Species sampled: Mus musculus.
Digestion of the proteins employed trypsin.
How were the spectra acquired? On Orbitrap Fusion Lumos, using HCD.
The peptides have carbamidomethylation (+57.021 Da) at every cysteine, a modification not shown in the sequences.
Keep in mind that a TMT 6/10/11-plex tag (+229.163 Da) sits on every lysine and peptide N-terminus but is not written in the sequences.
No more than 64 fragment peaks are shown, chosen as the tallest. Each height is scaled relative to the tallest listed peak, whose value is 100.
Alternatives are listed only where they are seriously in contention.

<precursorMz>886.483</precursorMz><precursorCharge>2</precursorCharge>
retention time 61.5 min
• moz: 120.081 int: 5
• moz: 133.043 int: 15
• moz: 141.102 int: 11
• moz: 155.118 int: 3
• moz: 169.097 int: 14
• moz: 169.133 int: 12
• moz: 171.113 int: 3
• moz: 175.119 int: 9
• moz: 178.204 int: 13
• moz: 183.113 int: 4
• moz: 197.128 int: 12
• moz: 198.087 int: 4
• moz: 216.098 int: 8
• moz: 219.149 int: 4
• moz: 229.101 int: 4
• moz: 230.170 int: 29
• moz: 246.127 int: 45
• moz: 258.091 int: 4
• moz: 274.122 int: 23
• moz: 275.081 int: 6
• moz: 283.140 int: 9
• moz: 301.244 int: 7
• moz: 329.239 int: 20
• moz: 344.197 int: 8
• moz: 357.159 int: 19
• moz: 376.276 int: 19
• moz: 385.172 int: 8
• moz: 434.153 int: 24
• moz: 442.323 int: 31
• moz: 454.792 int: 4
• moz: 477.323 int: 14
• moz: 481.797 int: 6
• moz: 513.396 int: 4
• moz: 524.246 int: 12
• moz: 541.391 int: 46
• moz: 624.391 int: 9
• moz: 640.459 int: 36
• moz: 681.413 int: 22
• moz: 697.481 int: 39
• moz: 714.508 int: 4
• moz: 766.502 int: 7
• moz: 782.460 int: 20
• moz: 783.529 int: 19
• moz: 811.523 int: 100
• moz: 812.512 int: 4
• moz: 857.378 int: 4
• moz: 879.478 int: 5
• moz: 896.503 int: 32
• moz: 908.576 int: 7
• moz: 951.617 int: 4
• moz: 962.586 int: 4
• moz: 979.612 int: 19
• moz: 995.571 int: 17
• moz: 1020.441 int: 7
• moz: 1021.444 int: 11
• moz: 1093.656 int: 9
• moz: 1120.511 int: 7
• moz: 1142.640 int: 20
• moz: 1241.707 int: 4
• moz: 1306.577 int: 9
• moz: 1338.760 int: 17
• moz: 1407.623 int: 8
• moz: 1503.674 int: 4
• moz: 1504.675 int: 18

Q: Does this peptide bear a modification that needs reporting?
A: No, none.

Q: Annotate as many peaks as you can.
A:
  329.24 b1 +V
  442.32 b2 +I
  541.39 b3 +V
  640.46 b4 +V
  697.48 b5 +G
  811.52 b6 +N
  908.58 b7 +P
  979.61 b8 +A
  1093.66 b9 +N
  962.59 b8-NH3
  301.24 a1
  513.40 a3
  783.53 a6
  951.62 a8
  283.14 internal NPA
  133.04 imm(C(cam))
  230.17 cleaved tag

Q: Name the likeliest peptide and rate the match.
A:
* VIVVGNPANTNCLTA | 0.99

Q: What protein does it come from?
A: Malate dehydrogenase, cytoplasmic (Mdh1, P14152), residues 126 to 140.

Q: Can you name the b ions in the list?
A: b1, b2, b3, b4, b5, b6, b7, b8 and b9.